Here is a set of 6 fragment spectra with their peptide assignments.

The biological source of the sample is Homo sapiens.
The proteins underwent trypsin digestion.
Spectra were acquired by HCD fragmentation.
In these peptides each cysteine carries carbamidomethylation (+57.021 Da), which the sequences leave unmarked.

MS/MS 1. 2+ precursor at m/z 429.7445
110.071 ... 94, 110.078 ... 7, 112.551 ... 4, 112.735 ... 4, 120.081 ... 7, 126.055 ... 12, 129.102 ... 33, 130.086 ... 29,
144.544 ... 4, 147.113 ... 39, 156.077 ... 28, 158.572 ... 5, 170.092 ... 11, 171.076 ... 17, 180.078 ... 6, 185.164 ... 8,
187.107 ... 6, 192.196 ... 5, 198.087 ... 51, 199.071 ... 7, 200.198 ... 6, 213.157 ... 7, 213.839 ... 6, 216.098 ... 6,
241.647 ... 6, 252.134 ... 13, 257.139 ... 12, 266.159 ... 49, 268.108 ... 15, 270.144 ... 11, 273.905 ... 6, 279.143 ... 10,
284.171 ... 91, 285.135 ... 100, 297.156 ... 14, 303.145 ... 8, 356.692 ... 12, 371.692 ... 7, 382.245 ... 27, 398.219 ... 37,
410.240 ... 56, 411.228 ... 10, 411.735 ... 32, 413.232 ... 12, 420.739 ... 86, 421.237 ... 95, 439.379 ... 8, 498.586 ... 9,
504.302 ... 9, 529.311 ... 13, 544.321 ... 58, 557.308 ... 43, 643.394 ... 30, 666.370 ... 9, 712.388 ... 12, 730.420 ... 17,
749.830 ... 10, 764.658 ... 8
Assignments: 110.071 [H immonium] | 120.081 [F immonium] | 129.102 [y1-H2O] | 130.086 [y1-NH3] | 147.113 [y1] | 187.107 [internal-SV] | 198.087 [b2-H2O] | 199.071 [b2-NH3] | 216.098 [b2] | 257.139 [internal-FH-CO] | 266.159 [y2-H2O] | 284.171 [y2] | 285.135 [internal-FH] | 297.156 [b3-H2O] | 356.692 [b6++] | 398.219 [internal-IFH] | 410.240 [b4-H2O] | 411.228 [b4-NH3] | 413.232 [y3-H2O] | 420.739 [p-H2O++] | 421.237 [p-NH3++] | 544.321 [y4] | 557.308 [b5-H2O] | 643.394 [y5] | 712.388 [b6] | 730.420 [y6]
Likeliest peptide: QSVIFHK - 0.98

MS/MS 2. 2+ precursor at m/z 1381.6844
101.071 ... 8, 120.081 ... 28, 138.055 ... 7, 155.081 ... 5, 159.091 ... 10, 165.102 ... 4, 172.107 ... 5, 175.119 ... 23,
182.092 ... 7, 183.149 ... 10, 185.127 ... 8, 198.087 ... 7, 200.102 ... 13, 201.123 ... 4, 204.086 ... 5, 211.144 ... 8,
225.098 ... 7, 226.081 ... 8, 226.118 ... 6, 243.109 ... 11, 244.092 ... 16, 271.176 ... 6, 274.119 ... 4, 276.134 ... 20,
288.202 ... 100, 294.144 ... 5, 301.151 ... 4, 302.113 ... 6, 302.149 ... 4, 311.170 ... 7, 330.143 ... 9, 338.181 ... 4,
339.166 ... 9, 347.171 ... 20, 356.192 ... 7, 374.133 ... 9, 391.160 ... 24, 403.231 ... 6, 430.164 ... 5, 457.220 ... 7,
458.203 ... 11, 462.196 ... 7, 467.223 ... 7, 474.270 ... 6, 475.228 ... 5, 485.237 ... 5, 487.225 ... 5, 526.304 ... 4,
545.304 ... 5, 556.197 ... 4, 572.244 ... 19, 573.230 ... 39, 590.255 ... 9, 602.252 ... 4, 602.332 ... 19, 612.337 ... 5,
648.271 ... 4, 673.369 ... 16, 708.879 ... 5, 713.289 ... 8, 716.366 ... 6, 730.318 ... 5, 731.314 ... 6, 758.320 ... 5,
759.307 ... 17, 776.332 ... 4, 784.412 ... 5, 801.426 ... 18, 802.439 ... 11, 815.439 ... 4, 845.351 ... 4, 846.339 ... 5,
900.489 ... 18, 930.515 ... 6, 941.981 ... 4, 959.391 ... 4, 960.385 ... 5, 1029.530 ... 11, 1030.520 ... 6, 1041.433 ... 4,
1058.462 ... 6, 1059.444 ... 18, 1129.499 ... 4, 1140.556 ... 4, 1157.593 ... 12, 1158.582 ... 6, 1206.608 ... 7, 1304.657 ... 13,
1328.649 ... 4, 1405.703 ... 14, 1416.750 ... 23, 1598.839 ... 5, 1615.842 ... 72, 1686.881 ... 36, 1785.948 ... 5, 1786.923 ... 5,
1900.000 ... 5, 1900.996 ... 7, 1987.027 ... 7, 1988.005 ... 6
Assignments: 101.071 [a1] | 120.081 [F immonium] | 159.091 [W immonium] | 172.107 [a2] | 175.119 [y1] | 182.092 [b2-H2O] | 183.149 [internal-PL-CO] | 200.102 [b2] | 211.144 [internal-PL] | 244.092 [internal-QD] | 271.176 [y2-NH3] | 274.119 [internal-WS] | 276.134 [internal-FQ] | 288.202 [y2] | 301.151 [internal-SNV] | 302.113 [internal-DW] | 330.143 [b3-NH3] | 347.171 [b3] | 356.192 [internal-VQAG] | 391.160 [internal-FQD] | 403.231 [y3] | 457.220 [b4-H2O] | 458.203 [b4-NH3] | 462.196 [internal-AFQD] | 474.270 [y4] | 475.228 [b4] | 485.237 [internal-QEVQ] | 545.304 [y5] | 572.244 [b5-H2O] | 573.230 [b5-NH3] | 590.255 [b5] | 602.332 [y6] | 673.369 [y7] | 758.320 [b6-H2O] | 759.307 [b6-NH3] | 776.332 [b6] | 801.426 [y8] | 845.351 [b7-H2O] | 846.339 [b7-NH3] | 900.489 [y9] | 941.981 [y18-NH3++] | 959.391 [b8-H2O] | 960.385 [b8-NH3] | 1029.530 [y10] | 1058.462 [b9-H2O] | 1059.444 [b9-NH3] | 1129.499 [b10-H2O] | 1140.556 [y11-NH3] | 1157.593 [y11] | 1304.657 [y12] | 1405.703 [y13] | 1615.842 [y15] | 1686.881 [y16] | 1785.948 [y17] | 1900.000 [y18] | 1900.996 [y18 isotope] | 1987.027 [y19]
Likeliest peptide: QAFQDWSNVAPLTFQEVQAGAADIR - 0.99

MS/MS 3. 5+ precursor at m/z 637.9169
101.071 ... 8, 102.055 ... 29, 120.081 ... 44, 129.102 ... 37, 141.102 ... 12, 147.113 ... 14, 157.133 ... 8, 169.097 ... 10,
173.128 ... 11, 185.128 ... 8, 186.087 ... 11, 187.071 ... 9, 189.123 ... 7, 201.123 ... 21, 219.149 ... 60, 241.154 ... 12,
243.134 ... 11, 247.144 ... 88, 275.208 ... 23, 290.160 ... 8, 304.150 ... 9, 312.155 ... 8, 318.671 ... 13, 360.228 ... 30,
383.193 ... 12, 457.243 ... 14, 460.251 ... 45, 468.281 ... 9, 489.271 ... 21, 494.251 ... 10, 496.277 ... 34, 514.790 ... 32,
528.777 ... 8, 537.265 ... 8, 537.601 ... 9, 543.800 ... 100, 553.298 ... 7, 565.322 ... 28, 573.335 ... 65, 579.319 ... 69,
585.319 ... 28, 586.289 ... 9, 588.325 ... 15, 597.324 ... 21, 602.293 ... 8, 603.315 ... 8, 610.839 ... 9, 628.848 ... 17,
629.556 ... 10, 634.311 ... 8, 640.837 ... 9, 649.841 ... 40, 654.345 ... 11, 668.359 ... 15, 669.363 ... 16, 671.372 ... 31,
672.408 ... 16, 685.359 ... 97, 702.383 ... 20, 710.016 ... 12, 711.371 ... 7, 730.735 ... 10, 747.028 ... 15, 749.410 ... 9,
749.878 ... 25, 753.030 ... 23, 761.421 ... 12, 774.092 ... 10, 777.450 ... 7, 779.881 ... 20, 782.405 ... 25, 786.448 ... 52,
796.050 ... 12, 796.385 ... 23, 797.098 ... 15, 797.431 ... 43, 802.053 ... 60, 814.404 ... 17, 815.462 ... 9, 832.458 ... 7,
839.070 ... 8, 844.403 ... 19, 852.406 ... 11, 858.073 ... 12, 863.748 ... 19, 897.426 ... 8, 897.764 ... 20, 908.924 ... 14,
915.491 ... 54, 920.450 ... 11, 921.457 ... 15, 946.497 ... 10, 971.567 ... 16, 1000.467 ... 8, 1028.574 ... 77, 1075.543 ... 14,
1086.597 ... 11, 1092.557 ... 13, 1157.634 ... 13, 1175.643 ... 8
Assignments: 101.071 [Q immonium] | 102.055 [E immonium] | 120.081 [F immonium] | 129.102 [y1-H2O] | 141.102 [a2] | 147.113 [y1] | 169.097 [b2] | 275.208 [y2] | 312.155 [internal-PVD] | 383.193 [b4] | 457.243 [y11+++] | 468.281 [a5] | 496.277 [b5] | 528.777 [y8++] | 553.298 [y4] | 579.319 [b6-H2O] | 585.319 [y9++] | 586.289 [y14+++] | 597.324 [b6] | 634.311 [p-H2O^5] | 640.837 [y10-H2O++] | 649.841 [y10++] | 654.345 [b7] | 685.359 [y11++] | 710.016 [y17+++] | 749.878 [y12++] | 753.030 [y18+++] | 779.881 [b14++] | 782.405 [b8] | 802.053 [y19+++] | 814.404 [y6] | 844.403 [b15++] | 863.748 [y21+++] | 897.426 [y22+++] | 897.764 [y22+++ isotope] | 908.924 [b16++] | 1000.467 [y16++]
Likeliest peptide: APVDITGQFEKWGEEEAELNKNFYDKK - 0.99

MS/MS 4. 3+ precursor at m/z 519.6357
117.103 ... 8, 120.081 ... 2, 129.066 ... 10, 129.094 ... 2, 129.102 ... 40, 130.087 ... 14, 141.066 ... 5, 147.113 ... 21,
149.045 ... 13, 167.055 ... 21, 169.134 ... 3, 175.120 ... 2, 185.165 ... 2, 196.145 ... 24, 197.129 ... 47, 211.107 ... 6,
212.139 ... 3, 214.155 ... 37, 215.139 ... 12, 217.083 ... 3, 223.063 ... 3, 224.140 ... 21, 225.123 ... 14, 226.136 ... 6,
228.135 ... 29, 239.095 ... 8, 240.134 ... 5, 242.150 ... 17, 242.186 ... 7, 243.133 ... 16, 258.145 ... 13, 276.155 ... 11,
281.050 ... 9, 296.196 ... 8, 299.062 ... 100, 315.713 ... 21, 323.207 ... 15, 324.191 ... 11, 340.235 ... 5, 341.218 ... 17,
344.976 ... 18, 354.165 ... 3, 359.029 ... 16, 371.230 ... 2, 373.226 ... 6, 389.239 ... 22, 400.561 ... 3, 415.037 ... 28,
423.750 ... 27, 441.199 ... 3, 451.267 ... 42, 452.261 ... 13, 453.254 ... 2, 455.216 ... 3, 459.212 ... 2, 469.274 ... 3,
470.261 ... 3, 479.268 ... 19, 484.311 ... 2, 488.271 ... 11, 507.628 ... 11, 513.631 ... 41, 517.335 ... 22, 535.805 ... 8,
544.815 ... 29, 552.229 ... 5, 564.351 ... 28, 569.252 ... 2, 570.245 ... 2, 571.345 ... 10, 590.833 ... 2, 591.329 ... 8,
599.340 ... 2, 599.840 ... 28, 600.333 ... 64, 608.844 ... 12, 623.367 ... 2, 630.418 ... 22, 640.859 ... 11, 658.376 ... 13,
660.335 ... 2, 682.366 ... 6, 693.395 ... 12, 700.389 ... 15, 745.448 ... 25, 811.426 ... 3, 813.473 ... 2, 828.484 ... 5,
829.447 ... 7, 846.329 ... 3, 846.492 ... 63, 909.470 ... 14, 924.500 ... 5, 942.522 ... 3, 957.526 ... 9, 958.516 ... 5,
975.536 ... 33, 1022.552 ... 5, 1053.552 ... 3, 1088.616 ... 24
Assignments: 129.102 [y1-H2O] | 130.087 [y1-NH3] | 147.113 [y1] | 214.155 [a2] | 215.139 [internal-LE-CO] | 217.083 [internal-TD] | 224.140 [b2-H2O] | 225.123 [b2-NH3] | 228.135 [internal-VQ] | 242.150 [b2] | 242.186 [internal-LK] | 243.133 [internal-LE] | 258.145 [y2-H2O] | 276.155 [y2] | 315.713 [y5++] | 323.207 [b3-H2O] | 324.191 [b3-NH3] | 341.218 [b3] | 371.230 [y3-H2O] | 373.226 [y6++] | 389.239 [y3] | 423.750 [y7++] | 451.267 [b4-H2O] | 459.212 [internal-LETD] | 469.274 [b4] | 470.261 [internal-VQLE] | 479.268 [y8-H2O++] | 484.311 [internal-LKIE] | 488.271 [y8++] | 513.631 [p-H2O+++] | 517.335 [y4] | 535.805 [y9-H2O++] | 544.815 [y9++] | 564.351 [b5-H2O] | 599.840 [y10-H2O++] | 600.333 [y10-NH3++] | 608.844 [y10++] | 630.418 [y5] | 658.376 [y11++] | 693.395 [b6-H2O] | 745.448 [y6] | 828.484 [y7-H2O] | 846.492 [y7] | 909.470 [b8-H2O] | 957.526 [y8-H2O] | 958.516 [y8-NH3] | 975.536 [y8] | 1022.552 [b9-H2O] | 1088.616 [y9]
Likeliest peptide: QLVQLETDLKIEK - 0.99

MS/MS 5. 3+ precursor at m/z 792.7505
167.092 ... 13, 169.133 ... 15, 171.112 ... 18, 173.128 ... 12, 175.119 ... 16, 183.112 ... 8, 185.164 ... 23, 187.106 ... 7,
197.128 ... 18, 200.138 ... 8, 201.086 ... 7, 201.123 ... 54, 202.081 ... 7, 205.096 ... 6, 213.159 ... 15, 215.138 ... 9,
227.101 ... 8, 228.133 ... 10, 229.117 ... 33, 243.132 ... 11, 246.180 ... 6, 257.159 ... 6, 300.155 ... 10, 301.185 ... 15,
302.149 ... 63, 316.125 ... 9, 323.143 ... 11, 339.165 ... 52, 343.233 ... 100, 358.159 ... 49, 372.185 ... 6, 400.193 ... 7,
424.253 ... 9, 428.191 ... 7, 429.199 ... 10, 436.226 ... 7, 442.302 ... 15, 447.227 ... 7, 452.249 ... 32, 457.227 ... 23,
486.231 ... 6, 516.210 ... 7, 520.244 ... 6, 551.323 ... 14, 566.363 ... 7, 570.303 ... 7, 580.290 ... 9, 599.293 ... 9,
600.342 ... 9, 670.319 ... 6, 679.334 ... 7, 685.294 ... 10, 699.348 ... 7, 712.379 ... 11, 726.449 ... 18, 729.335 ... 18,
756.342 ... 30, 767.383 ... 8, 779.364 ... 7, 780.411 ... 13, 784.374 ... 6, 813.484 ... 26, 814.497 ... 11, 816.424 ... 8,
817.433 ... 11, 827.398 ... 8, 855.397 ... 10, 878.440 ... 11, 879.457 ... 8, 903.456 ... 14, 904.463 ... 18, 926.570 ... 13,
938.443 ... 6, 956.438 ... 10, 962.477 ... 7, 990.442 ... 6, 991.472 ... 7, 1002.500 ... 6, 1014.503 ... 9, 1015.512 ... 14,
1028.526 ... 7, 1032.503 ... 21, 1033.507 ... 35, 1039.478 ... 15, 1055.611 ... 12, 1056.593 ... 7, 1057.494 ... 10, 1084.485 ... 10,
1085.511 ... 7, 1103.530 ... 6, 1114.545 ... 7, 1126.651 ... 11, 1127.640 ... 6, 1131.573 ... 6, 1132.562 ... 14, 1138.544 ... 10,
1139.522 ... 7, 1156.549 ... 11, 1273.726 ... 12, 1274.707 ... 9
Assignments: 201.123 [a2] | 229.117 [b2] | 246.180 [y2] | 300.155 [internal-LEG] | 343.233 [y3] | 358.159 [b3] | 372.185 [internal-LSGN] | 424.253 [internal-NLVP] | 442.302 [y4] | 457.227 [b4] | 570.303 [b5] | 699.348 [b6] | 726.449 [y7] | 813.484 [y8] | 926.570 [y9] | 990.442 [b9] | 1055.611 [y10] | 1085.511 [b10-H2O] | 1103.530 [b10] | 1126.651 [y11] | 1273.726 [y12]
Likeliest peptide: DIEVLEGM[Oxidation]SLFAELSGNLVPVK - 0.99

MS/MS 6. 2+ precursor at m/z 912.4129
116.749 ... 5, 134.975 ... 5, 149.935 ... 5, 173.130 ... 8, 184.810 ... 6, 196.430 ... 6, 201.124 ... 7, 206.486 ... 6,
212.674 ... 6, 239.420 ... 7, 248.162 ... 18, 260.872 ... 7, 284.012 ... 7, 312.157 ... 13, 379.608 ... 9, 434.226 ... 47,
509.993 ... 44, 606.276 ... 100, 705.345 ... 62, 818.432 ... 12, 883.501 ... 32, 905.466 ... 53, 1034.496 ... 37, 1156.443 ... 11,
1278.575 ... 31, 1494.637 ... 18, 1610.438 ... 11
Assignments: 173.130 [a2] | 201.124 [b2] | 248.162 [y2] | 312.157 [b3-H2O] | 434.226 [y4] | 606.276 [y6] | 705.345 [y7] | 818.432 [y8] | 905.466 [y9] | 1034.496 [y10] | 1278.575 [y12] | 1494.637 [y14]
Likeliest peptide: ISQ[Deamidated]SEDEESIVGDGETK - 0.85; alternatively ISQSEDEESIVGDGETK picked at isotope +1 - 0.15
Either deamidation, or the instrument picked a heavier isotope.